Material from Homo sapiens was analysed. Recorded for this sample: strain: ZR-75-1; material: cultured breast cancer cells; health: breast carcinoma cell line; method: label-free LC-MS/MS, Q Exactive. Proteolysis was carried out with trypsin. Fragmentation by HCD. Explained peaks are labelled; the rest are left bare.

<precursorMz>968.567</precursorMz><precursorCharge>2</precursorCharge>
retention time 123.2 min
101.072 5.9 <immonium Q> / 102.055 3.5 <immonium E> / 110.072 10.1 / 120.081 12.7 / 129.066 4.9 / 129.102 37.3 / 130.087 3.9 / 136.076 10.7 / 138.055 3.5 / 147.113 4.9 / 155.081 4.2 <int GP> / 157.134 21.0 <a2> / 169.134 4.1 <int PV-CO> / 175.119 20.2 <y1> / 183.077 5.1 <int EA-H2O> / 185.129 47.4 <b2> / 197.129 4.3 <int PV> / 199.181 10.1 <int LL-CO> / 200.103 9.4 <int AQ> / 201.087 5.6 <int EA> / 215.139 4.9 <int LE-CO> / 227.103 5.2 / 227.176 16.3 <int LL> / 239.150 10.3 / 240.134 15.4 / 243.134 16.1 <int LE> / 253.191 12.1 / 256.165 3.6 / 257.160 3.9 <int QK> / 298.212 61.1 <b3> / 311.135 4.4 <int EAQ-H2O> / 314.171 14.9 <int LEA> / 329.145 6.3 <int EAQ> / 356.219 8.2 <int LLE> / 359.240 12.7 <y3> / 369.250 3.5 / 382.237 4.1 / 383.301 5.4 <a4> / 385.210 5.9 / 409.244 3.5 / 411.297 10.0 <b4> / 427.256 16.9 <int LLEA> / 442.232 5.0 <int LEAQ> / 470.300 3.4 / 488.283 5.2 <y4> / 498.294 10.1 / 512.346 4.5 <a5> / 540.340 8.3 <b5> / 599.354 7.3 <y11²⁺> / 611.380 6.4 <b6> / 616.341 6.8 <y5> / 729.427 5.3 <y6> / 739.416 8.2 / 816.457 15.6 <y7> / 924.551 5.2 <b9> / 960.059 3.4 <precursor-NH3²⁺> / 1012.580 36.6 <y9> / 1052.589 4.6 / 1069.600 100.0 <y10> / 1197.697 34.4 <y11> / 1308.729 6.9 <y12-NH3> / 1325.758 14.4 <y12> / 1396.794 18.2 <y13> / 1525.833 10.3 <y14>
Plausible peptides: {"ALLLEAQKGPVSLQEAIR": 0.99}
Mods: none
Calculated monoisotopic mass: 1935.1153 Da
Matched intensity: 78%
Source protein: Mitochondrial potassium channel (CCDC51, Q96ER9)
Residues: 232-249
Protein's organism: Homo sapiens
Observed mass: 1935.119 Da
Order not shown by the fragments: A1-L2, P10-V11, A16-I17